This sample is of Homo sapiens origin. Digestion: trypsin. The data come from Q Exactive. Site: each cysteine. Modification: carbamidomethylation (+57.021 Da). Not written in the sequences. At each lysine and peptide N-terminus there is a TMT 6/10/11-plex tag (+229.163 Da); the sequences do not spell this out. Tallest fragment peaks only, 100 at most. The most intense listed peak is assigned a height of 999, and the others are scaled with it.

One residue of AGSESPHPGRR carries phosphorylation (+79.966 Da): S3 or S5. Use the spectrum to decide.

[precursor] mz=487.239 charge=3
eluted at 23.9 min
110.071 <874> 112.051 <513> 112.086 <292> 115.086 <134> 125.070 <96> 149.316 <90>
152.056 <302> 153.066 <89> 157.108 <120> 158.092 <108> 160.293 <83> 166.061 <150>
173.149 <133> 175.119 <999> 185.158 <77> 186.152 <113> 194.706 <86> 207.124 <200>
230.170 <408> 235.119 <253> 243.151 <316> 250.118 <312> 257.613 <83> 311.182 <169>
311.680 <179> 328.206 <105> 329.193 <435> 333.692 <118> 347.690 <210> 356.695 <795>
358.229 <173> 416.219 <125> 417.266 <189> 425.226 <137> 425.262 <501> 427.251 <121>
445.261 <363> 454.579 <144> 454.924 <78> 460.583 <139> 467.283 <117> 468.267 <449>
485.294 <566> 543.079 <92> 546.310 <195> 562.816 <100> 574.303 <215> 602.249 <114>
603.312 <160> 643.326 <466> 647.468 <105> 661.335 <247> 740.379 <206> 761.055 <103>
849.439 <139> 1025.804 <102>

Site: S5. Peptide: AGSES[Phospho]PHPGRR. Modification at S5 explains b3 at 445.261 and b4 at 574.303; modification at S3 does not.

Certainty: confident
Fragment annotation: y1 (175.119), y4 (485.294), y4++ (243.151), y5++ (311.680), b2 (358.229), b3 (445.261), b4 (574.303), y1-H2O (157.108), y1-NH3 (158.092), y4-H2O (467.283), y4-NH3 (468.267), b3-H2O (427.251), b5-H3PO4 (643.326), b6-H3PO4 (740.379), a3 (417.266), a4 (546.310), p-H3PO4+++ (454.579), PH-CO internal (207.124), PH internal (235.119), PGR internal (311.182), Imm-H (110.071), Imm-R-NH3 (112.086), tag ion (230.170)